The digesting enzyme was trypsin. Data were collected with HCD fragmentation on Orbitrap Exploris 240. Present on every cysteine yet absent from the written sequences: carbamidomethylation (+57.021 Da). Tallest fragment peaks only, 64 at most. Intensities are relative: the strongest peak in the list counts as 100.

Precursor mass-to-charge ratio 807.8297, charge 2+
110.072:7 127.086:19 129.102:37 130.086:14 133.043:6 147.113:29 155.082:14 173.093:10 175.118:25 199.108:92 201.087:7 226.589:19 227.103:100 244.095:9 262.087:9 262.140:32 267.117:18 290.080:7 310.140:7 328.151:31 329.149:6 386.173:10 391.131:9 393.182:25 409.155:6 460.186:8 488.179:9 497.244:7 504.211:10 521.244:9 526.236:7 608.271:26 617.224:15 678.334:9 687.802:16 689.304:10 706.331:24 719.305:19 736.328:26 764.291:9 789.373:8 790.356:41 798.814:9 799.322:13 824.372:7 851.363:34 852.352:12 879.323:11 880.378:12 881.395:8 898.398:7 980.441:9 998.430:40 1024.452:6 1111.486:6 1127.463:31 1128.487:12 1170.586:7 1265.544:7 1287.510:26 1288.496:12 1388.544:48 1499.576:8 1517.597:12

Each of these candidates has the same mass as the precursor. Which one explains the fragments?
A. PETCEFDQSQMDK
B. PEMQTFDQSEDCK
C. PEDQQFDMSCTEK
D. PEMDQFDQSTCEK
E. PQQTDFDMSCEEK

(A)
b and y ions matched to peaks: 18 for A, 4 for B, 4 for C, 4 for D and 2 for E.

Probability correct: 99%
Labelled peaks: b2 (227.103), a2 (199.108), y11 (1388.544), y8 (998.430), y1-H2O (129.102), y7 (851.363), y2 (262.140), y9 (1127.463), b3 (328.151), y1 (147.113), y6 (736.328), y10 (1287.510), y5 (608.271), y3 (393.182), y6-NH3 (719.305), b5 (617.224), y1-NH3 (130.086), p-NH3^2 (799.322), y12 (1517.597), b7 (879.323), y4-NH3 (504.211), b6 (764.291), int. TC (262.087), p-H2O^2 (798.814), b4 (488.179), int. ETC (391.131), y4 (521.244), int. DQ (244.095), y12-H2O (1499.576), a4 (460.186), int. CE (290.080), b3-H2O (310.140), imm C(cam) (133.043)